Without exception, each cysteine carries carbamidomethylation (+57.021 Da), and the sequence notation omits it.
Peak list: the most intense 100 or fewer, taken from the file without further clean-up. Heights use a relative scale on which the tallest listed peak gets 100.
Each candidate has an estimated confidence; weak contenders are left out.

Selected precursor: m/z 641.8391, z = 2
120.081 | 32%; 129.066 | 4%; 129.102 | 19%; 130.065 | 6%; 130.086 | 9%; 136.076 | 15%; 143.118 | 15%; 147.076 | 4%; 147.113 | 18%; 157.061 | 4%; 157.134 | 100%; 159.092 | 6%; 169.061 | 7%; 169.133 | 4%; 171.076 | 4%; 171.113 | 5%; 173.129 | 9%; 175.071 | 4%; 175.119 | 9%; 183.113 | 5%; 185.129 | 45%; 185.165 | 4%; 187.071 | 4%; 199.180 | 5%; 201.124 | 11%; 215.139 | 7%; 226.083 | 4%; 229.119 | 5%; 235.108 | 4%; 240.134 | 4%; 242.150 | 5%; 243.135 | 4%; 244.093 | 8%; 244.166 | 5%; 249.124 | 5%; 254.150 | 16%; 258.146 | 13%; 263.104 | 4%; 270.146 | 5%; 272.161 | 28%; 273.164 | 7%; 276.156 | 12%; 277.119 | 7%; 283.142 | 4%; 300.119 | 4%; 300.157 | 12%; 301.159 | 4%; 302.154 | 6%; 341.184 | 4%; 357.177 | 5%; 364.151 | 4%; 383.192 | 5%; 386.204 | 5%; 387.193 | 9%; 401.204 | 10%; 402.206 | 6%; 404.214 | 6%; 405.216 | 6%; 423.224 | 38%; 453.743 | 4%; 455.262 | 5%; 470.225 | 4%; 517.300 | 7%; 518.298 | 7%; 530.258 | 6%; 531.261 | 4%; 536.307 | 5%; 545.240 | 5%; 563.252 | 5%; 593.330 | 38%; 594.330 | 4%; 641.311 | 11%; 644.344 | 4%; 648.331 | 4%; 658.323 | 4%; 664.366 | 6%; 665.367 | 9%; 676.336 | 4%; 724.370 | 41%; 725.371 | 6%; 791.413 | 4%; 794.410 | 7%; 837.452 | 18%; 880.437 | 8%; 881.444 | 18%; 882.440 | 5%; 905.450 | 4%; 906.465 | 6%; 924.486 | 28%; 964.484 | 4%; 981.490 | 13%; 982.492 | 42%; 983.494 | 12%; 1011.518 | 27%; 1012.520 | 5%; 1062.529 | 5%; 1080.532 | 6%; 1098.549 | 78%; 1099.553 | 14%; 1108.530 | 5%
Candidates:
1) ALSSSLMGIFEK (99%)
Chemical formula: C57H95N13O18S
Precursor mass error: -0.2 ppm
Share of listed intensity explained: 64%
Bonds covered: 10 of 11
Peptide ends: one end was not made by the enzyme
Peak labels: 120.081 imm F, 129.102 y1-H2O, 130.086 y1-NH3, 143.118 internal-GI-CO, 147.076 internal-SS-CO, 147.113 y1, 157.061 internal-SS-H2O, 157.134 a2, 171.113 internal-GI, 173.129 internal-LS-CO, 175.071 internal-SS, 183.113 internal-LS-H2O, 185.129 b2, 201.124 internal-LS, 244.166 a3, 249.124 internal-FE-CO, 254.150 b3-H2O, 258.146 y2-H2O, 272.161 b3, 273.164 b3 isotope, 276.156 y2, 277.119 internal-FE, 302.154 internal-LMG, 341.184 b4-H2O, 405.216 y3-H2O, 423.224 y3, 453.743 y8-H2O(2+), 518.298 y4-H2O, 536.307 y4, 593.330 y5, 594.330 y5 isotope, 724.370 y6, 725.371 y6 isotope, 837.452 y7, 924.486 y8, 1011.518 y9, 1012.520 y9 isotope, 1080.532 y10-H2O, 1098.549 y10, 1099.553 y10 isotope

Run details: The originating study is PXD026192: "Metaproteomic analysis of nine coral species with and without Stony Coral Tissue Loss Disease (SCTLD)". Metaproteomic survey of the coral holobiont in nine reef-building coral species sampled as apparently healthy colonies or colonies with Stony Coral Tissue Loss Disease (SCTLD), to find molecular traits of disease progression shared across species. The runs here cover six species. Recorded for this sample: organism: Meandrina meandrites; material: coral nubbin (tissue with skeleton). Digest: trypsin. For these measurements the instrument was Orbitrap Fusion Lumos.